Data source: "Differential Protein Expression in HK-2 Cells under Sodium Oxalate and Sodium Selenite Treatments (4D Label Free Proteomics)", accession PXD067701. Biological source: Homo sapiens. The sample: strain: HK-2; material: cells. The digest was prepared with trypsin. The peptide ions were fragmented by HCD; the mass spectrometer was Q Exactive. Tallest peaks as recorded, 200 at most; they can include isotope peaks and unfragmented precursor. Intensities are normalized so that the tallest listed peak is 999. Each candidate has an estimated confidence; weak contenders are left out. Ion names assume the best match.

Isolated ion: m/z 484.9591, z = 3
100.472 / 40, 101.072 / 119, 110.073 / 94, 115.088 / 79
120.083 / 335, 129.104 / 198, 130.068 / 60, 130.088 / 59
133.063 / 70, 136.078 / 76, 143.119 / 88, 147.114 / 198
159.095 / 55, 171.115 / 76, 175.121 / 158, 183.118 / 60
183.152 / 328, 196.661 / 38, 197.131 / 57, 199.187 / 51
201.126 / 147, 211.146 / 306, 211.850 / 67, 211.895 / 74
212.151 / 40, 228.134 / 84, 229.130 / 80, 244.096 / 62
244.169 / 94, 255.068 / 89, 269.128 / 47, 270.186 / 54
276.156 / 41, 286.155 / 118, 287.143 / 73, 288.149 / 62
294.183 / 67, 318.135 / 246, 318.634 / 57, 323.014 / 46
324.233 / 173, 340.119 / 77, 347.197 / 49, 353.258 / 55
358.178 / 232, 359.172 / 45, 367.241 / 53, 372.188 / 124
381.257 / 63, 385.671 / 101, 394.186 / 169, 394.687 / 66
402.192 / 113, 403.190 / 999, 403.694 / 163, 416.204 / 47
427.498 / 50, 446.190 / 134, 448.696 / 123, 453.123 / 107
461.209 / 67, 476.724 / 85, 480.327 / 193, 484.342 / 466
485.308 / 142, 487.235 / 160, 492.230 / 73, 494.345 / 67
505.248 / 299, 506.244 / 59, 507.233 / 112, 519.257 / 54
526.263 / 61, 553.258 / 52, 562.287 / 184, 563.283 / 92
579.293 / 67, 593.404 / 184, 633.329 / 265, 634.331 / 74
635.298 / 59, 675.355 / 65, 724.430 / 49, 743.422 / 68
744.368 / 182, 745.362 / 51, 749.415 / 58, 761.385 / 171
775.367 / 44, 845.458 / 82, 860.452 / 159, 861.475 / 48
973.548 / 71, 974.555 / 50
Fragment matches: 147.114 [y1]; 276.156 [y2]; 347.197 [y3]; 562.287 [y5]; 633.329 [y6]; 761.385 [y7]; 860.452 [y8]; 973.548 [y9]; 171.115 [b2]; 270.186 [b3]; 367.241 [b4]; 480.327 [b5]; 593.404 [b6]; 129.104 [y1-H2O]; 130.088 [y1-NH3]; 130.068 [y2-NH3^2+]; 229.130 [y4-H2O^2+]; 744.368 [y7-NH3]; 372.188 [y7-H2O^2+]; 143.119 [a2]; 324.233 [internal PII]; 358.178 [internal ASQA]; 101.072 [Q immonium]; 634.331 [y6 13C]; 974.555 [y9 13C]
Top candidate: LGVPIIVQASQAEK, 99%
Modified residues: none; Elemental formula: C65H113N17O20; Calculated monoisotopic mass: 1451.8348 Da; Precursor mass error: +14.2 ppm; Bond coverage: 11 of 13; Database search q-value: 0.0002; Precursor neutral mass: 1451.855 Da; Cleavage: one end was not made by the enzyme